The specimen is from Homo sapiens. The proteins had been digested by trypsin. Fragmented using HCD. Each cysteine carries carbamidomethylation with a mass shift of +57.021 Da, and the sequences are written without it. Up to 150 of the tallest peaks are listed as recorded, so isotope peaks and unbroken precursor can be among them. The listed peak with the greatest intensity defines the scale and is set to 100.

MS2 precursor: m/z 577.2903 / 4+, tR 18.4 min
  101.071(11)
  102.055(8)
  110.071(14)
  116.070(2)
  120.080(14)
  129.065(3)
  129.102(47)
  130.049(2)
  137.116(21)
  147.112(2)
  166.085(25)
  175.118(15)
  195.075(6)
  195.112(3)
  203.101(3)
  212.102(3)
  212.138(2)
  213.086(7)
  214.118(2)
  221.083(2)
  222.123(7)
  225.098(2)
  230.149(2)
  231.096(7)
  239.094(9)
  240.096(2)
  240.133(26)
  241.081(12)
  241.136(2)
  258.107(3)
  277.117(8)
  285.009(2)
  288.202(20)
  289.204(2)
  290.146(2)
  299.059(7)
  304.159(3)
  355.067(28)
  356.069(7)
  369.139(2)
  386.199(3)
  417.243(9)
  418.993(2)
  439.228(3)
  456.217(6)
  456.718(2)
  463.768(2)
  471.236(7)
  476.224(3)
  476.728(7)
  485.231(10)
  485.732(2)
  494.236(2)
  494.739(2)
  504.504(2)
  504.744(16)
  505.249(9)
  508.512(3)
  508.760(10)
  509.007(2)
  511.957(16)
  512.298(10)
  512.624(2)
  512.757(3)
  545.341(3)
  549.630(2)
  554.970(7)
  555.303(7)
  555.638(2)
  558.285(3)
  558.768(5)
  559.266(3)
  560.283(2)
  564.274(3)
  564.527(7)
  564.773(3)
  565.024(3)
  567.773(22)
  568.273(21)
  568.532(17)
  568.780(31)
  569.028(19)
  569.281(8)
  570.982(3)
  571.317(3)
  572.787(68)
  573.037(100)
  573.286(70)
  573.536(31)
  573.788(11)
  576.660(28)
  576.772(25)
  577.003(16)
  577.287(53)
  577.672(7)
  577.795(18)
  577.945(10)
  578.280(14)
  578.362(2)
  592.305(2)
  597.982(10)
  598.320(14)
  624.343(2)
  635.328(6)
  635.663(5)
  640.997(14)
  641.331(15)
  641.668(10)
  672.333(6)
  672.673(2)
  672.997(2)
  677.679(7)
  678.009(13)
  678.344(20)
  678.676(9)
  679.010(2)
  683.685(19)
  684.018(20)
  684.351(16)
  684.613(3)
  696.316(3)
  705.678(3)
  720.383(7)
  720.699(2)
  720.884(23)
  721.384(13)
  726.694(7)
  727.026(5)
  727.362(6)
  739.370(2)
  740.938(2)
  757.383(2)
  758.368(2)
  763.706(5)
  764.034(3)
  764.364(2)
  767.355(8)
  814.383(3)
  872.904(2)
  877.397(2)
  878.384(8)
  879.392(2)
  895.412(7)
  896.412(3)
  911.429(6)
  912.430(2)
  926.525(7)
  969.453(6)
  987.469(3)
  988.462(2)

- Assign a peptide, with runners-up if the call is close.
  1. QEQEEEGRKRYEAQKLER (99%)

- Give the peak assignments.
  175.118 y1, 304.159 y2, 417.243 y3, 545.341 y4, 511.957 y12 3+, 554.970 y13 3+, 597.982 y14 3+, 640.997 y15 3+, 683.685 y16 3+, 726.694 y17 3+, 258.107 b2, 241.081 b2-NH3, 369.139 b3-NH3, 872.904 b14-NH3 2+, 101.071 a1, 572.787 prec-H2O 4+, 573.037 prec-NH3 4+, 577.287 prec 4+, 102.055 imm. E, 555.303 y13 3+ isotope, 555.638 y13 3+ 2nd isotope, 573.286 prec-NH3 4+ isotope, 573.536 prec-NH3 4+ 2nd isotope, 573.788 prec-NH3 4+ 3rd isotope, 598.320 y14 3+ isotope, 641.331 y15 3+ isotope, 641.668 y15 3+ 2nd isotope, 684.018 y16 3+ isotope, 684.351 y16 3+ 2nd isotope, 727.026 y17 3+ isotope, 727.362 y17 3+ 2nd isotope

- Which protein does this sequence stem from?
  Cytosolic acyl coenzyme A thioester hydrolase (ACOT7, O00154), residues 184 to 201.

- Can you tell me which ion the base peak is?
  That's prec-NH3 4+ at m/z 573.037, in other words the whole peptide after loss of ammonia.

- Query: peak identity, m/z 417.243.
  At m/z 417.243 the ion is y3, which denotes the last 3 residues (LER), charge 1+.